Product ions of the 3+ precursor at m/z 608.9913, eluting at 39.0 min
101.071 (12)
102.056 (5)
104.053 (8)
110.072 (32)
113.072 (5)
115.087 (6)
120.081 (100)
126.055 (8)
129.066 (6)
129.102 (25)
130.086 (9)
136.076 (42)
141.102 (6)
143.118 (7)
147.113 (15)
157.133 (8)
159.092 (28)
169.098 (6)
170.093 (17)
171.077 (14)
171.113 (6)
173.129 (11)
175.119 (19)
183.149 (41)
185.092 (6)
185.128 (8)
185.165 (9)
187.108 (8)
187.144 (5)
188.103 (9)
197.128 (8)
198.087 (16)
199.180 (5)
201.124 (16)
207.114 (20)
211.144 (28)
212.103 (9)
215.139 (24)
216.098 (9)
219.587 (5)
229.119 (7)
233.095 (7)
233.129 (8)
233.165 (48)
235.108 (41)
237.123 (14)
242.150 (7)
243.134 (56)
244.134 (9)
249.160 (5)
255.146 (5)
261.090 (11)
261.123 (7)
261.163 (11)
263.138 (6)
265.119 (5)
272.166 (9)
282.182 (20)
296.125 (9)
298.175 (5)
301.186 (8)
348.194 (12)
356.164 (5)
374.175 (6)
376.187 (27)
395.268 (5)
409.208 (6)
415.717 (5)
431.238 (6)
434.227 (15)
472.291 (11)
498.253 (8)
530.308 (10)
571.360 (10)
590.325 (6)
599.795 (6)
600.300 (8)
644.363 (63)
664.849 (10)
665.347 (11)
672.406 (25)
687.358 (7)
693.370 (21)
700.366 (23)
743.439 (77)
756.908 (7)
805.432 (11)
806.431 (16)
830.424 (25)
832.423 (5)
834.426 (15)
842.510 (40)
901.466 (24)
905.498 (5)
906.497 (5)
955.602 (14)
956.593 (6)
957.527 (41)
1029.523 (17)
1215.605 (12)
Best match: QSPLALWQAHYVQQR
Match probability: 99%
Mods: none
Precursor mass error: +4.9 ppm
Intensity explained: 26%
Backbone bonds with an ion: 12 of 14
Residues whose order the peaks leave open: Q1-S2
Ions assigned: 101.071 a1, 110.072 imm. H, 136.076 imm. Y, 159.092 imm. W, 175.119 y1, 188.103 a2, 198.087 b2-H2O, 216.098 b2, 282.182 internal-PLA, 296.125 b3-NH3, 298.175 internal-SPL, 395.268 internal-PLAL, 409.208 b4-NH3, 415.717 y6 2+, 431.238 y3, 530.308 y4, 599.795 y9-NH3 2+, 600.300 y9-NH3 2+ isotope, 664.849 y10 2+, 665.347 y10 2+ isotope, 693.370 y5, 700.366 y11 2+, 756.908 y12 2+, 805.432 y13 2+, 830.424 y6, 901.466 y7, 1029.523 y8, 1215.605 y9

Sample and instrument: The proteins were cleaved with trypsin. What were the spectra measured on? Q Exactive.